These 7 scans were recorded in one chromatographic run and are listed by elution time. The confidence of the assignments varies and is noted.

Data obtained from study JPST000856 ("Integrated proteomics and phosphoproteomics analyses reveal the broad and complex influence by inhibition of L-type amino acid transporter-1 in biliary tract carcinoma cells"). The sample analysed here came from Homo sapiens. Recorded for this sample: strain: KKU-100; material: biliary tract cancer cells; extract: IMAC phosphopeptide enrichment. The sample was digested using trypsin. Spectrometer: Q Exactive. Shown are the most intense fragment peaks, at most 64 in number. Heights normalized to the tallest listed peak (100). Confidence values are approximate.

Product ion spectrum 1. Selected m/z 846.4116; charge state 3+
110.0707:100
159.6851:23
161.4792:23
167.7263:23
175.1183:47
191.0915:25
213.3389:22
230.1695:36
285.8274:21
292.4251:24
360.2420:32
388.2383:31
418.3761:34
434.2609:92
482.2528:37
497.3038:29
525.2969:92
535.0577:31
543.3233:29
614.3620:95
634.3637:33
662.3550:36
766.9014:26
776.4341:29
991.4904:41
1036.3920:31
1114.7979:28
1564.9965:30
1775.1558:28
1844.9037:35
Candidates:
#1 [+229.1629]-GTHHSQNPSPGSSS[+79.9663]PRPSVVGR	75%
#2 [+229.1629]-GTHHSQNPS[+79.9663]PGSSSPRPSVVGR	5%
The site of the modification is ambiguous.
Peak identities (top candidate):
- imm(H), 110.0707
- y1, 175.1183
- intact tag, 230.1695
- a2, 360.2420
- b2, 388.2383
- y8 2+, 434.2609
- a3, 497.3038
- b3, 525.2969
- y6, 614.3620
- a4, 634.3637
- b4, 662.3550
- b7, 991.4904

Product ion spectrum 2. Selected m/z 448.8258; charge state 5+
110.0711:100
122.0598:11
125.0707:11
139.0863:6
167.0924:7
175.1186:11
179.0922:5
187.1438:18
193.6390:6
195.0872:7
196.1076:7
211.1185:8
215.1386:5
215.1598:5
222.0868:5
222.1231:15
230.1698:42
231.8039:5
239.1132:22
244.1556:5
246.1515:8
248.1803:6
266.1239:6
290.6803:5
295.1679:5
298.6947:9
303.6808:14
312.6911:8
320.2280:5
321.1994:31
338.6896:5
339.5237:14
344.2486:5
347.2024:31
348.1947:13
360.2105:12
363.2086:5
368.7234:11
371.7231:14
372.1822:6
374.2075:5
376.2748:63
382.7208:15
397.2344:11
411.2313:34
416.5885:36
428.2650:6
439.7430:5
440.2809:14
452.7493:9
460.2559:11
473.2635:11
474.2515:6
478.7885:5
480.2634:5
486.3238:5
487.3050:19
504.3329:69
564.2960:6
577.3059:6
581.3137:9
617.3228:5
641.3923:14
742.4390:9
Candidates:
#1 [+229.1629]-RTHS[+79.9663]AGTS[+79.9663]PTITHQK[+229.1629]	65%
#2 [+229.1629]-RTHS[+79.9663]AGT[+79.9663]SPTITHQK[+229.1629]	20%
#3 [+229.1629]-RT[+79.9663]HSAGTS[+79.9663]PTITHQK[+229.1629]	5%
The site of the modification is ambiguous.
Peak identities (top candidate):
- imm(H), 110.0711
- TI-CO internal, 187.1438
- b1 2+, 193.6390
- TH-CO internal, 211.1185
- TI internal, 215.1386
- intact tag, 230.1698
- TH internal, 239.1132
- y2-NH3 2+, 244.1556
- HQ internal, 266.1239
- b3 2+, 312.6911
- y3 2+, 321.1994
- b4-H3PO4 2+, 347.2024
- y4-NH3 2+, 363.2086
- y4 2+, 371.7231
- y1, 376.2748
- b5-H3PO4 2+, 382.7208
- b6-H3PO4 2+, 411.2313
- y5 2+, 428.2650
- y6 2+, 478.7885
- y2-H2O, 486.3238
- y2-NH3, 487.3050
- y2, 504.3329
- y3, 641.3923
- y4, 742.4390

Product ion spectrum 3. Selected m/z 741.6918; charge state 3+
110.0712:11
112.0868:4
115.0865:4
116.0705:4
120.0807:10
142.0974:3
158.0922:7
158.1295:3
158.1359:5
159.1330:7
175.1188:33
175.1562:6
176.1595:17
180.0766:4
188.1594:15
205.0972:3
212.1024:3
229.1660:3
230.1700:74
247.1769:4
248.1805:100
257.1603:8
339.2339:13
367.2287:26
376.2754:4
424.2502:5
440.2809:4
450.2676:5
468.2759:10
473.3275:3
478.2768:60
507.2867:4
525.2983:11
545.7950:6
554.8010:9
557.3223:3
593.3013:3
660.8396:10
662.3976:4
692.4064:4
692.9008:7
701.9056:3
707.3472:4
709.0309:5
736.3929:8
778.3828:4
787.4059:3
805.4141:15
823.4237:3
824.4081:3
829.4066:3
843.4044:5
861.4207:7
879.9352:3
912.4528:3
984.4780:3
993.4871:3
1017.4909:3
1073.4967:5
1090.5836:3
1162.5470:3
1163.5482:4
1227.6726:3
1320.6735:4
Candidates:
#1 [+229.1629]-HGFFSLTAVGAT[+79.9663]NVGS[+79.9663]IR	85%
Peak identities:
- imm(H), 110.0712
- imm(R-NH3), 112.0868
- imm(F), 120.0807
- y1-NH3, 158.0922
- y1, 175.1188
- intact tag, 230.1700
- y5-H3PO4 2+, 257.1603
- a1, 339.2339
- b1, 367.2287
- b2, 424.2502
- b8 2+, 545.7950
- y13-H3PO4 2+, 660.8396
- parent-H3PO4 3+, 709.0309
- b5-H2O, 787.4059
- b5, 805.4141
- y17-H3PO4 2+, 879.9352
- b8, 1090.5836
- y13-H3PO4, 1320.6735

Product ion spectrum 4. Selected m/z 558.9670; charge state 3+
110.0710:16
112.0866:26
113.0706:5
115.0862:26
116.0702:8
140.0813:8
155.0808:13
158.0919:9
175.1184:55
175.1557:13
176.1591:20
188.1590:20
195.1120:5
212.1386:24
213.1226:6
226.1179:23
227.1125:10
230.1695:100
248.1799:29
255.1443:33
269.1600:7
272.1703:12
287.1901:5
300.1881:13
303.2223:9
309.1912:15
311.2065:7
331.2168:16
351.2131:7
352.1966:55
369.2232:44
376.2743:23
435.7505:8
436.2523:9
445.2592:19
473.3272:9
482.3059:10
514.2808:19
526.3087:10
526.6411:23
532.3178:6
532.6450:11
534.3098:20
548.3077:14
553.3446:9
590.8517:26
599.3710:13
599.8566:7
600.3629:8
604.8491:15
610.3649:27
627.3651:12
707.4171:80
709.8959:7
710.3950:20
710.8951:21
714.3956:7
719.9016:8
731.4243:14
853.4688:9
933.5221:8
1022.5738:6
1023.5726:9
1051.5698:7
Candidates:
#1 [+229.1629]-TNS[+79.9663]LSRPGALPPR	98%
Peak identities:
- imm(R-NH3), 112.0866
- PG internal, 155.0808
- y1-NH3, 158.0919
- y1, 175.1184
- PP internal, 195.1120
- PGA internal, 226.1179
- intact tag, 230.1695
- y2-NH3, 255.1443
- y2, 272.1703
- a1, 303.2223
- b1, 331.2168
- y3-H2O, 351.2131
- y3-NH3, 352.1966
- y3, 369.2232
- b6-H3PO4 2+, 435.7505
- PGALP internal, 436.2523
- b2, 445.2592
- y4, 482.3059
- b3-H3PO4, 514.2808
- parent-H3PO4 3+, 526.3087
- y10 2+, 532.3178
- b9-H3PO4 2+, 548.3077
- y5, 553.3446
- b10-H3PO4 2+, 604.8491
- y6, 610.3649
- b4-H3PO4, 627.3651
- y7, 707.4171
- b5-H3PO4, 714.3956
- y9-NH3, 933.5221

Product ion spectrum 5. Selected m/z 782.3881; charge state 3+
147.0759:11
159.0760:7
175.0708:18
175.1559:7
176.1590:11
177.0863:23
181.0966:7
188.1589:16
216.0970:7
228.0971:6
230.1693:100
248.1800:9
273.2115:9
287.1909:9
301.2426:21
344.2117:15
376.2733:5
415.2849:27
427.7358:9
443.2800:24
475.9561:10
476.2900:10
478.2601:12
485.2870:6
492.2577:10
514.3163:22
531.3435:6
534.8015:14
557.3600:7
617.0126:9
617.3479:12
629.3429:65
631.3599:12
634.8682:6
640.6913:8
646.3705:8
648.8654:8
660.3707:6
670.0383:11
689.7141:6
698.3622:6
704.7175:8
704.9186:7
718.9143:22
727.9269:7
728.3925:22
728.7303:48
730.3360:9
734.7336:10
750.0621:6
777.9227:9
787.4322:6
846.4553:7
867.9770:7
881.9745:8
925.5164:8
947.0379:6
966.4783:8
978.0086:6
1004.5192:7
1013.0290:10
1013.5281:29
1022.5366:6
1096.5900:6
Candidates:
#1 [+229.1629]-GGVADS[+79.9663]RELK[+229.1629]PM[+15.9949]ASGASSA	95%
Peak identities:
- y2-H2O, 159.0760
- y2, 177.0863
- ASG internal, 216.0970
- intact tag, 230.1693
- b1, 287.1909
- b2, 344.2117
- a3, 415.2849
- b7-H3PO4 2+, 427.7358
- b3, 443.2800
- b8-H3PO4 2+, 492.2577
- b4, 514.3163
- b5, 629.3429
- b6-H3PO4, 698.3622
- y9-CH4SO, 730.3360
- b9-H3PO4, 1096.5900

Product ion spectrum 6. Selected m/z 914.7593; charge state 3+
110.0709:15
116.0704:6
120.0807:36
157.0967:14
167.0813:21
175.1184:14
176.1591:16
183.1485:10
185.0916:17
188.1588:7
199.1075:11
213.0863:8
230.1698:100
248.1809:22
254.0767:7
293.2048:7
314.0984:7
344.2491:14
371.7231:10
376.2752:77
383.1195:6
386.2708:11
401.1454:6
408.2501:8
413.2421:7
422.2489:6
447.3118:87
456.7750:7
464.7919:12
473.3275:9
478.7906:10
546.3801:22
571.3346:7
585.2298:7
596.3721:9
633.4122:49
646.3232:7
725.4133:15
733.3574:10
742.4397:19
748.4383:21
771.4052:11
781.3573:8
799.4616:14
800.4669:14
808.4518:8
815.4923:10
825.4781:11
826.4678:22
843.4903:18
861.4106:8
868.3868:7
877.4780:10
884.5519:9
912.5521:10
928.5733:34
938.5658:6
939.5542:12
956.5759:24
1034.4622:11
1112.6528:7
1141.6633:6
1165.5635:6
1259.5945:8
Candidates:
#1 [+229.1629]-RNLETLPSFS[+79.9663]S[+79.9663]DEEDSVAK[+229.1629]	45%
#2 [+229.1629]-RNLETLPS[+79.9663]FSS[+79.9663]DEEDSVAK[+229.1629]	30%
#3 [+229.1629]-RNLETLPS[+79.9663]FS[+79.9663]SDEEDSVAK[+229.1629]	25%
The site of the modification is ambiguous.
Peak identities (top candidate):
- imm(F), 120.0807
- PS-CO internal, 157.0967
- PS-H2O internal, 167.0813
- PS internal, 185.0916
- intact tag, 230.1698
- b4 2+, 371.7231
- y1, 376.2752
- b1, 386.2708
- b5-H2O 2+, 413.2421
- b5 2+, 422.2489
- y2, 447.3118
- b6 2+, 478.7906
- y3, 546.3801
- b3-NH3, 596.3721
- y4, 633.4122
- b4-NH3, 725.4133
- b4, 742.4397
- y5, 748.4383
- a5, 815.4923
- b5-H2O, 825.4781
- b5-NH3, 826.4678
- b5, 843.4903
- y6, 877.4780
- a6, 928.5733
- b6-H2O, 938.5658
- b6, 956.5759

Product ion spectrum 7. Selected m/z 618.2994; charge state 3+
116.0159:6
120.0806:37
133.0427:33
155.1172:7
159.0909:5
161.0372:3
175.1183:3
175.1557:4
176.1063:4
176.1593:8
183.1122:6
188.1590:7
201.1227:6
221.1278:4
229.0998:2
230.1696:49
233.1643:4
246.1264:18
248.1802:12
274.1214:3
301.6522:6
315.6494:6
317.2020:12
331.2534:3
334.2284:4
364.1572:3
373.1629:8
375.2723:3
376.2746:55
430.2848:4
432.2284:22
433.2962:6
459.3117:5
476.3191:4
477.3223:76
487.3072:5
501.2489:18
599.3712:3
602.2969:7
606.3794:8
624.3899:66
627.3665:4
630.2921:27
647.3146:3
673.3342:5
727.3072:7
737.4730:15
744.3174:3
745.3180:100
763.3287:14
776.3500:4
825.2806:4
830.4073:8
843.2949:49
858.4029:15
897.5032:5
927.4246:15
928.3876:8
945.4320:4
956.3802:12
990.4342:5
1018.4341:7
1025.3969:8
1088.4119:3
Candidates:
#1 [+229.1629]-SDS[+79.9663]EDIC[+57.0215]LFTK[+229.1629]	99%
Peak identities:
- imm(F), 120.0806
- imm(C(cam)), 133.0427
- intact tag, 230.1696
- IC[+57.0215]-CO internal, 246.1264
- IC[+57.0215] internal, 274.1214
- b1, 317.2020
- y1, 376.2746
- b2, 432.2284
- y2-H2O, 459.3117
- y2, 477.3223
- b3-H3PO4, 501.2489
- y3-H2O, 606.3794
- y3, 624.3899
- b4-H3PO4, 630.2921
- y4, 737.4730
- b5-H3PO4, 745.3180
- b5-H2O, 825.2806
- b5, 843.2949
- b6-H3PO4, 858.4029
- y5, 897.5032
- a6, 928.3876
- b6, 956.3802
- b7-H3PO4, 1018.4341